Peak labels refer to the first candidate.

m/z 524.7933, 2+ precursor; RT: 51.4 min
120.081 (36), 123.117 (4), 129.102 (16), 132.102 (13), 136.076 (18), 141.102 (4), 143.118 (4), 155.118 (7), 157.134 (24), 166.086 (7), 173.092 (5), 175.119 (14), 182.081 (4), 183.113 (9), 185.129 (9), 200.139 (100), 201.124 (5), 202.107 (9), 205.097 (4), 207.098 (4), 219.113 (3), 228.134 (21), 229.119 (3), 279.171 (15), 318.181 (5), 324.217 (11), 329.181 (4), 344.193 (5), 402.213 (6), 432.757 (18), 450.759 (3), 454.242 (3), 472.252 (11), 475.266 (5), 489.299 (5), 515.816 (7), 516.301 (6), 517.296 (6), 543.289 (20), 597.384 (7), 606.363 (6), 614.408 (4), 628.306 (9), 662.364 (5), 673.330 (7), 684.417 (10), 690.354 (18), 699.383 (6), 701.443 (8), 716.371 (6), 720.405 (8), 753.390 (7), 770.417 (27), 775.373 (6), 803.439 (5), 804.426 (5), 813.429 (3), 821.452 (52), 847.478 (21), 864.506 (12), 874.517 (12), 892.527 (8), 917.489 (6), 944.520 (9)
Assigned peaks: 120.081 -> immonium F | 132.102 -> y1 | 200.139 -> a2 | 219.113 -> internal AF | 228.134 -> b2 | 279.171 -> y2 | 329.181 -> b3 | 344.193 -> internal TNK | 472.252 -> internal TNKQ | 475.266 -> internal KQAF | 606.363 -> y5 | 699.383 -> b6 | 720.405 -> y6 | 753.390 -> b7-NH3 | 770.417 -> b7 | 803.439 -> y7-H2O | 804.426 -> y7-NH3 | 821.452 -> y7 | 917.489 -> b8
Top hit: NITNKQAFI - 99%
PTMs: none
Elemental formula: C47H77N13O14
Precursor error: +0.7 ppm
Explained intensity: 46%
Bonds covered: 6 of 8
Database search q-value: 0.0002
Protein's organism: Homo sapiens
Measured neutral mass: 1047.572 Da

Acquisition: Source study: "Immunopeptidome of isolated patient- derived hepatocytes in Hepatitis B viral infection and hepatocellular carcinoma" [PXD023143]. Source organism: Homo sapiens. Recorded for this sample: extract: HLA-I bound peptides (immunoprecipitation). No protease was used to prepare these peptides. Run on Orbitrap Fusion Lumos, fragmented with HCD.